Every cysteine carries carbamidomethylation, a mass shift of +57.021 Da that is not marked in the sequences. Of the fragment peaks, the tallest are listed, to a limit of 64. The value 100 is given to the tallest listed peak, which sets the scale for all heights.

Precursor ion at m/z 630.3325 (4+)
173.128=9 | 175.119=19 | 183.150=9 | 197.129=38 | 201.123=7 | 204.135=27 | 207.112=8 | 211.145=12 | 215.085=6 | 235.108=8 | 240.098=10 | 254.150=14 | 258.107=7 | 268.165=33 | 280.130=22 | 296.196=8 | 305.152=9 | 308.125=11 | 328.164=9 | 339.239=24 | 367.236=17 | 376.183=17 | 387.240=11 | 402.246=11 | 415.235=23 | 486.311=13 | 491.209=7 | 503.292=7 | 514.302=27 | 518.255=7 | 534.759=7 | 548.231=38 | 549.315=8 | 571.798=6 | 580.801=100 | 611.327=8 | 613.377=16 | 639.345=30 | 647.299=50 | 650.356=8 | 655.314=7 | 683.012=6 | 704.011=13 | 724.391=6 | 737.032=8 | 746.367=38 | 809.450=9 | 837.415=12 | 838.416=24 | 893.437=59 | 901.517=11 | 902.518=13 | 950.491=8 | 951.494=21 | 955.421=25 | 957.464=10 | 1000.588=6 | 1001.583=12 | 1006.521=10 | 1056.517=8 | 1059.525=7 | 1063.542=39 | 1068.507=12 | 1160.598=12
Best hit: LPVVPRPGM[Oxidation]TLCILGDQHDIDR
Reliability: 85%
Other possibilities: LPVVPRP[Oxidation]GMTLCILGDQHDIDR [5%]
Calculated mass: 2517.2832 Da; Species: Verticillium dahliae; Neutral mass: 2517.301 Da; Residues the ladder does not order: L1-P2, P5-I13, G15-Q17, D19-D21
Peak assignments, assuming the first:
175.12  y1
183.15  a2
211.15  b2
328.16  y5(2+)
518.26  y4
534.76  y9(2+)
655.31  y5
704.01  y18(3+)
737.03  y19(3+)
955.42  y8
1000.59  b10-CH4SO
1068.51  y9

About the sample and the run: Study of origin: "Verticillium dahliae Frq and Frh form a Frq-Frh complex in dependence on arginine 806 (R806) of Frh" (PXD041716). Organism(s): Verticillium dahliae JR2. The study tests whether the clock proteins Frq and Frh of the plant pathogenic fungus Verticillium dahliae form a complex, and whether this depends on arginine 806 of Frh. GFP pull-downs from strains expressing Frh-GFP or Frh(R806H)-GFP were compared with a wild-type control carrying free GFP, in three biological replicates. The sample: strain: JR2; material: mycelium; medium: simulated xylem medium (liquid); time: 2 days. Enzyme: trypsin. The fragmentation method was HCD, and the measurements were made on Q Exactive HF.